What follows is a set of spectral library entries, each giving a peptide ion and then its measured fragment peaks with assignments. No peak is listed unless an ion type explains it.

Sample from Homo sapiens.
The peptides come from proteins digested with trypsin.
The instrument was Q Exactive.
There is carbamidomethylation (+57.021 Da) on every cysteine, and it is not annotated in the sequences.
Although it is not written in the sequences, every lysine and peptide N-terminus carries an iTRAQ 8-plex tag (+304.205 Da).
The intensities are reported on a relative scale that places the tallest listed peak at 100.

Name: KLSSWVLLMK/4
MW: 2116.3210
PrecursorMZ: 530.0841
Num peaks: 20
104.053 17 imm. M
159.092 54 imm. W
291.682 7 y2^2+
305.208 17 whole tag
369.256 42 b1^2+
425.798 30 b2^2+
451.314 100 y1
460.309 18 b3-18^2+
469.314 29 b3^2+
503.825 51 b4-18^2+
512.830 61 b4^2+
547.339 8 y6^2+
582.355 80 y2
596.865 48 b5-18^2+
605.870 83 b5^2+
646.401 7 b6-18^2+
655.404 80 b6^2+
695.438 26 y3
711.946 17 b7^2+
808.523 8 y4
Confidence in the match: confident, 99%

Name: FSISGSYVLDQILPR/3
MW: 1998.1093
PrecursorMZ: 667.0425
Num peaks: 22
101.071 11 imm. Q
136.076 100 imm. Y
175.119 38 y1
244.093 13 int(DQ)
255.144 19 y2-17
272.172 54 y2
357.177 12 int(LDQ)
385.256 23 y3
498.342 18 y4
521.299 17 b2-18
539.310 24 b2
626.398 35 y5
634.382 12 b3-18
652.394 18 b3
741.425 36 y6
854.511 31 y7
865.469 34 b6-18
883.480 21 b6
953.577 13 y8
1028.532 9 b7-18
1046.543 13 b7
1145.619 9 b8
Confidence in the match: confident, 99%

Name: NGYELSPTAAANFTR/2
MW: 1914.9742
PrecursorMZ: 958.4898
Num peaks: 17
136.076 41 imm. Y
158.092 16 y1-17
175.119 100 y1
305.209 47 whole tag
419.250 64 b1
476.271 27 b2
611.342 29 a3
639.337 28 b3
768.379 44 b4
881.456 18 b5
948.493 57 y9
949.980 24 p-17^2+
968.494 17 b6
1035.524 31 y10
1148.604 27 y11
1277.635 19 y12
1497.730 24 y14
Confidence in the match: confident, 99%

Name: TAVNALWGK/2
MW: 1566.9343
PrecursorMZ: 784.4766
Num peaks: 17
159.092 38 imm. W
285.157 16 int(AVN)
406.258 55 b1
449.301 15 a2
451.315 100 y1
459.282 35 b2-18
477.295 84 b2
508.337 91 y2
548.369 38 a3
576.363 51 b3
690.407 66 b4
694.419 53 y3
733.451 17 a5
761.444 99 b5
807.510 19 y4
874.529 52 b6
992.582 19 y6
Confidence in the match: confident, 99%